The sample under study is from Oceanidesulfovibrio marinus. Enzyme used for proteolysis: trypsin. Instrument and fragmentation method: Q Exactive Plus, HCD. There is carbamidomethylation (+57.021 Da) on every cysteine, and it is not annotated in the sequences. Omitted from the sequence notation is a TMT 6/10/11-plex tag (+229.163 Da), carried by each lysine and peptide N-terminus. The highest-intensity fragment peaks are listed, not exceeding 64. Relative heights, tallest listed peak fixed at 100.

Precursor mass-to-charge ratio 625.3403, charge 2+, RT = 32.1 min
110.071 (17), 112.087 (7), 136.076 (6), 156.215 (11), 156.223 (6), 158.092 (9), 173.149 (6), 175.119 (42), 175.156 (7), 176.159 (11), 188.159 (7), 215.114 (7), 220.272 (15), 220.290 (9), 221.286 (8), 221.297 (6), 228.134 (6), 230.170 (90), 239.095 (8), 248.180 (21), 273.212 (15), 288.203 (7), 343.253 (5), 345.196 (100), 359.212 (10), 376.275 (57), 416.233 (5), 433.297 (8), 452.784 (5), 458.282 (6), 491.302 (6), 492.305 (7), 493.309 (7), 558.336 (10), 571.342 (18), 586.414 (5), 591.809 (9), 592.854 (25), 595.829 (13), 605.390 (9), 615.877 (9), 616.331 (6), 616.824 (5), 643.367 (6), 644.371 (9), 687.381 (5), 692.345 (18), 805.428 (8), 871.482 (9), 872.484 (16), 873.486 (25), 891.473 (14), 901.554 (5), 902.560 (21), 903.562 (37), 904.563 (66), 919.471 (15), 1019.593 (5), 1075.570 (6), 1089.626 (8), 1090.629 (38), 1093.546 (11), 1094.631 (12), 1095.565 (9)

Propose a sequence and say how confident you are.
EGFELNVGR (confident, 99%)

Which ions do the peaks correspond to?
175.12 y1 +R, 558.34 y5, 687.38 y6 +E, 891.47 y8 +GF, 359.21 b1 +E, 416.23 b2 +G, 692.35 b4 +FE, 805.43 b5 +L, 919.47 b6 +N, 1075.57 b8 +VG, 158.09 y1-NH3, 215.11 y2-NH3, 616.33 p-H2O^2, 616.82 p-NH3^2, 112.09 imm(R-NH3), 230.17 tag ion

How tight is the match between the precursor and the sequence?
Theoretical m/z 625.3405; mass error -0.4 ppm.

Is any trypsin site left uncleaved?
There are none.

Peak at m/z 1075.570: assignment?
m/z 1075.570 is assigned as b8, that is, the first 8 residues (EGFELNVG), charge 1+.

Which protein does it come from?
Large ribosomal subunit assembly factor BipA (typA, A0A6P1ZH34), residues 376 to 384.